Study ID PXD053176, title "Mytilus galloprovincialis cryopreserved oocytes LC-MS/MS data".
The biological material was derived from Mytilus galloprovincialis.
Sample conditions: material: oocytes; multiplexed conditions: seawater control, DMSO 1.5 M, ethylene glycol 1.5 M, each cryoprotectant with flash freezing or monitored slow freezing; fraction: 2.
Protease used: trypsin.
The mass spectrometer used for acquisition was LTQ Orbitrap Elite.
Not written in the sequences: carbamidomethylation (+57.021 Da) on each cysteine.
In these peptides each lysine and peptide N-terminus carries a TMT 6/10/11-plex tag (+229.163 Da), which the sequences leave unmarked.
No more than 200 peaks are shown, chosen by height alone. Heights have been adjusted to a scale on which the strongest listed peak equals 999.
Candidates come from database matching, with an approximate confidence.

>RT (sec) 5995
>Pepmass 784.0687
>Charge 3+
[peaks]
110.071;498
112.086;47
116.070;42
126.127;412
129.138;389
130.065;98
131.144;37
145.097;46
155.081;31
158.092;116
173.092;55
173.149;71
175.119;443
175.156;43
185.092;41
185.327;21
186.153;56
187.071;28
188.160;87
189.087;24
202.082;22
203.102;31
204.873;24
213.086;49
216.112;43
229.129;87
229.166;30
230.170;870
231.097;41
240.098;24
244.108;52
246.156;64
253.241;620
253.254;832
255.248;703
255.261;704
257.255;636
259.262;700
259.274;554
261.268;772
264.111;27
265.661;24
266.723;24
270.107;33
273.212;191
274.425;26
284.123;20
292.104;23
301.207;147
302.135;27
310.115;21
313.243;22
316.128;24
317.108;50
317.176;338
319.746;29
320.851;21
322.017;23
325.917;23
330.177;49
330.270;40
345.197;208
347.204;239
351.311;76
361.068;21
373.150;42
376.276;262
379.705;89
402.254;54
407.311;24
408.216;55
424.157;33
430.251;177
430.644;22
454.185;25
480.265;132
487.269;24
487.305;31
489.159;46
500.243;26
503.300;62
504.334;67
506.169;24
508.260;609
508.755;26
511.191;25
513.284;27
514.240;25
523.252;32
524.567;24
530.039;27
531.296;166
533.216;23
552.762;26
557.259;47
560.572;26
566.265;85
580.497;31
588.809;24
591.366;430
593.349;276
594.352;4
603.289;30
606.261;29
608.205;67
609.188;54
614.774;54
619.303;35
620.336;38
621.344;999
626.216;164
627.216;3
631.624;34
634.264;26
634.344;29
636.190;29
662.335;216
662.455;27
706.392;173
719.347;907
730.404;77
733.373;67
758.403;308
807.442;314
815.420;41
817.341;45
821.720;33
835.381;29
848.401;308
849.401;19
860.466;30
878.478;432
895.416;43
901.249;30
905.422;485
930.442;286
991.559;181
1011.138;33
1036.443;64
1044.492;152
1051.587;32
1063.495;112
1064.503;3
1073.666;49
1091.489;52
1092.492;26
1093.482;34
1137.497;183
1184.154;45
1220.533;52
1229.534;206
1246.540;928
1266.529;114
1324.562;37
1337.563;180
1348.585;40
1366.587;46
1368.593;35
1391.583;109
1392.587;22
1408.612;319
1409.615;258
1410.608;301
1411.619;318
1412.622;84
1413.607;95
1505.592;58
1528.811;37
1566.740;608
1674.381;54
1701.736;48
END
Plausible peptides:
1. DYIHGDNSDIIATDSQK, 0.99
Modifications: only the fixed ones
Chemical formula: C95[13C]8H162N24[15N]2O36
Bond coverage: 15 of 16
Taxon: Mytilus galloprovincialis
Annotation:
- imm. H, 110.071
- reporter ion, 126.127
- reporter ion, 129.138
- reporter ion, 131.144
- cleaved tag, 230.170
- internal HGD, 310.115
- internal DNS, 317.108
- b1, 345.197
- y1, 376.276
- b4^2, 379.705
- b5^2, 408.216
- internal HGDN, 424.157
- a2, 480.265
- y2-17, 487.305
- y2, 504.334
- b2, 508.260
- b7-17^2, 514.240
- b8-18^2, 557.259
- b8^2, 566.265
- y3, 591.366
- a3, 593.349
- a3 13C, 594.352
- b9-18^2, 614.774
- b3, 621.344
- y4, 706.392
- a4, 730.404
- b4, 758.403
- y5, 807.442
- b5, 815.420
- y6-18, 860.466
- y6, 878.478
- b6, 930.442
- y7, 991.559
- b7, 1044.492
- b9-17, 1229.534
Looks chimeric with: AETMADGWETAR, 2+, precursor 783.87. Ions: y1 175.119, y2 246.156, y3 347.204, b2 430.251, b3 531.296, b4 662.335, y6 719.347, b5 733.373, b6 848.401, b7 905.422, y9 1036.443, y10 1137.497